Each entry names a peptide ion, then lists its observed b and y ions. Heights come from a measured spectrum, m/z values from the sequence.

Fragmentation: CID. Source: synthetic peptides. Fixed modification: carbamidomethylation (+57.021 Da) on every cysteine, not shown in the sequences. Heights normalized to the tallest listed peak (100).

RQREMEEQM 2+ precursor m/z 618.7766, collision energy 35
278.117 | 5 y2
285.167 | 11 b2
351.179 | 5 b5 2+
407.159 | 16 y3
415.701 | 52 b6 2+
441.268 | 20 b3
480.222 | 100 b7 2+
536.202 | 29 y4
544.251 | 84 b8 2+
570.311 | 4 b4
667.243 | 7 y5
701.351 | 4 b5
796.285 | 4 y6
830.394 | 4 b6
952.386 | 5 y7
1080.445 | 7 y8

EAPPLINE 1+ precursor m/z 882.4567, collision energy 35
508.277 | 2 b5
585.324 | 2 y5
621.361 | 20 b6
682.377 | 100 y6
735.404 | 5 b7

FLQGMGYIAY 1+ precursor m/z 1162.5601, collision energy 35
389.218 | 2 b3
446.240 | 3 b4
577.280 | 5 b5
634.302 | 5 b6
717.328 | 2 y6
774.349 | 11 y7
797.365 | 33 b7
902.408 | 11 y8
910.449 | 95 b8
981.486 | 100 b9

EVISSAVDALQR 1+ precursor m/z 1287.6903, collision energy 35
416.262 | 3 y3
429.234 | 2 b4
487.299 | 100 y4
587.304 | 1 b6
602.326 | 3 y5
701.394 | 1 y6
772.431 | 2 y7
859.463 | 4 y8
872.436 | 3 b9
946.495 | 5 y9
1113.579 | 2 b11
1158.648 | 17 y11

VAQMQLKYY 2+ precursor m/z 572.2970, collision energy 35
171.113 | 3 b2
182.081 | 19 y1
299.171 | 14 b3
345.145 | 77 y2
357.695 | 3 y5 2+
400.228 | 11 b7 2+
423.215 | 3 y6 2+
430.212 | 7 b4
473.239 | 41 y3
481.760 | 41 b8 2+
487.244 | 23 y7 2+
522.763 | 5 y8 2+
558.270 | 27 b5
586.324 | 20 y4
671.354 | 52 b6
714.382 | 21 y5
799.449 | 83 b7
845.423 | 29 y6
962.513 | 100 b8
973.481 | 13 y7
1044.518 | 4 y8

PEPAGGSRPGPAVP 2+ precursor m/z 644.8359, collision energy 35
227.103 | 7 b2
395.193 | 2 b4
425.214 | 2 b9 2+
452.214 | 2 b5
531.788 | 71 y12 2+
537.303 | 9 y6
587.304 | 100 b13 2+
596.267 | 2 b7
693.404 | 1 y7
752.369 | 8 b8
780.436 | 2 y8
837.458 | 3 y9
894.479 | 7 y10
965.516 | 2 y11
1062.569 | 30 y12
1173.601 | 2 b13

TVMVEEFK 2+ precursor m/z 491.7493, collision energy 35
201.123 | 25 b2
294.181 | 2 y2
332.164 | 4 b3
391.691 | 6 y6 2+
423.224 | 1 y3
431.232 | 3 b4
552.266 | 7 y4
651.335 | 13 y5
689.317 | 1 b6
782.375 | 100 y6